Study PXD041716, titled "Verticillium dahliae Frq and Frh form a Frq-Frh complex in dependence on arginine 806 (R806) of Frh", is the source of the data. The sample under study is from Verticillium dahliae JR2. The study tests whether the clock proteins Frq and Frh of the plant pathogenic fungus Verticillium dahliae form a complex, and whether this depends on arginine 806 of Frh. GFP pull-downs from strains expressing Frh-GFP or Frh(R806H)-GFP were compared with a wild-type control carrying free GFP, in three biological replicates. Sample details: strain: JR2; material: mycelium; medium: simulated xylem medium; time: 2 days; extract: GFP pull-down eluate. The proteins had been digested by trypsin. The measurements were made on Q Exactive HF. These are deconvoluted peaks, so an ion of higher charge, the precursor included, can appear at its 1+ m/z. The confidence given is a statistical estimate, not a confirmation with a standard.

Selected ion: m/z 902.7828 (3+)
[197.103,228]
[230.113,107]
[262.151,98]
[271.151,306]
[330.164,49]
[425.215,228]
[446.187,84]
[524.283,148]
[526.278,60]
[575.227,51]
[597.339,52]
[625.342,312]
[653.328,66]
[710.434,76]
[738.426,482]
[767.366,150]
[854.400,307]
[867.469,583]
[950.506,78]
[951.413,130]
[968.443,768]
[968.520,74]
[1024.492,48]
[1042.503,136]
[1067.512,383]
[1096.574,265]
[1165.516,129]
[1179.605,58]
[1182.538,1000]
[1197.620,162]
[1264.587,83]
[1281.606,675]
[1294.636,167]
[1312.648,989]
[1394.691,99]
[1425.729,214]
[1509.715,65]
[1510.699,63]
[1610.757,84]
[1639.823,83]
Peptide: [Carbamidomethyl]-GRPGTVIETQTDIVDVNSNEVYSR
Match probability: 70%
Precursor neutral mass: 2705.327 Da
Peak assignments:
[197.103,228] none
[230.113,107] internal TQ
[262.151,98] y2
[271.151,306] b2
[330.164,49] internal TDI
[425.215,228] y3
[446.187,84] internal TQTD
[524.283,148] y4
[526.278,60] b5
[575.227,51] none
[597.339,52] none
[625.342,312] b6
[653.328,66] y5
[710.434,76] a7
[738.426,482] b7
[767.366,150] y6
[854.400,307] y7
[867.469,583] b8
[950.506,78] b9-H2O
[951.413,130] y8-NH3
[968.443,768] y8
[968.520,74] b9
[1024.492,48] none
[1042.503,136] none
[1067.512,383] y9
[1096.574,265] b10
[1165.516,129] y10-NH3
[1179.605,58] b11-H2O
[1182.538,1000] y10
[1197.620,162] b11
[1264.587,83] y11-NH3
[1281.606,675] y11
[1294.636,167] b12-H2O
[1312.648,989] b12
[1394.691,99] y12
[1425.729,214] b13
[1509.715,65] y13
[1510.699,63] none
[1610.757,84] y14
[1639.823,83] b15